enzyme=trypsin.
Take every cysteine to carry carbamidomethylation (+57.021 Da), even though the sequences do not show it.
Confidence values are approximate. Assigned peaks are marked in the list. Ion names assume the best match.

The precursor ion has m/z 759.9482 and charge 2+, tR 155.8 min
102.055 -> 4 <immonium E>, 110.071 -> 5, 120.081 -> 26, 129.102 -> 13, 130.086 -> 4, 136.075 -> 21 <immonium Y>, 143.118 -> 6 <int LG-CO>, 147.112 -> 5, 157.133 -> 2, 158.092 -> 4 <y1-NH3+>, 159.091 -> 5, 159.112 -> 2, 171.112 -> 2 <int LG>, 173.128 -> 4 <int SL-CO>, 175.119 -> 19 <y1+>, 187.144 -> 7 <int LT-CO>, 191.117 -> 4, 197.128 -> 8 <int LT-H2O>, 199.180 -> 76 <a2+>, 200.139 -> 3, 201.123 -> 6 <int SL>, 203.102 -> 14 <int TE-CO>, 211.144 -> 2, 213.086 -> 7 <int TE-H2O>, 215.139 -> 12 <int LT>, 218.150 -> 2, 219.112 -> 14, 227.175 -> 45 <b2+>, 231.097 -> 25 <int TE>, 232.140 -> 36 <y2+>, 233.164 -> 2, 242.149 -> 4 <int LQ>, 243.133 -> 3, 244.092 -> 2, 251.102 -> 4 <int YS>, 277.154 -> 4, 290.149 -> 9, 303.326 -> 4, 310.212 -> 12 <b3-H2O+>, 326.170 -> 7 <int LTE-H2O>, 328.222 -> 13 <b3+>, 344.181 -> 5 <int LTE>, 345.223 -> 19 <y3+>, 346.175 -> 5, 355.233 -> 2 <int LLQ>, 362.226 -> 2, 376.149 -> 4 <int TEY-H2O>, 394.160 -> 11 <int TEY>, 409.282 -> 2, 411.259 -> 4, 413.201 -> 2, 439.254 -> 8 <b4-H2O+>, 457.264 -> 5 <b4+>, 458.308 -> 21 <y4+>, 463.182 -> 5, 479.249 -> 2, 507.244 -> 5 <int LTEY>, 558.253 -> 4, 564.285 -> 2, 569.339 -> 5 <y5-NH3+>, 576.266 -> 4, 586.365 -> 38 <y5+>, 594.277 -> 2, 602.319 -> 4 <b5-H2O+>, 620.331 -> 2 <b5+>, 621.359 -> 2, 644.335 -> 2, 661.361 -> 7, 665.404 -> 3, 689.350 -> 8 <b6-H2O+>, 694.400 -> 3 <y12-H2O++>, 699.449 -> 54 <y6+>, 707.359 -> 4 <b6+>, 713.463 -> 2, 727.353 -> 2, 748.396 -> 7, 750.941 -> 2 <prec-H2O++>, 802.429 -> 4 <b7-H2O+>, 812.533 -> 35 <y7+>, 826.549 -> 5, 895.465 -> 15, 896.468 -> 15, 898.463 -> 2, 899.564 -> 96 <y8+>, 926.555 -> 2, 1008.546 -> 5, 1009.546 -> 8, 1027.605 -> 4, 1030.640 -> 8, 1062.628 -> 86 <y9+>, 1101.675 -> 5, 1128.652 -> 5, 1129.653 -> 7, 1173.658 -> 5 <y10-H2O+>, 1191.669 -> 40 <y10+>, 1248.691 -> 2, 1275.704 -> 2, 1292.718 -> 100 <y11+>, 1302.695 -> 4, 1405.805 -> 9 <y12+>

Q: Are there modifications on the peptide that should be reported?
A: Modifications to report: none.

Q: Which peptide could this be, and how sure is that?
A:
- ILTEYSLLQLLGR	99%

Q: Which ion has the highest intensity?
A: m/z 1292.718, ion y11+, the last 11 residues (TEYSLLQLLGR), charge 1+.

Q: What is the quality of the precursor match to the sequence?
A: The theoretical m/z is 759.9481, which gives an error of +0.1 ppm.

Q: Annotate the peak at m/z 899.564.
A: m/z 899.564 is y8+: the last 8 residues (SLLQLLGR), charge 1+.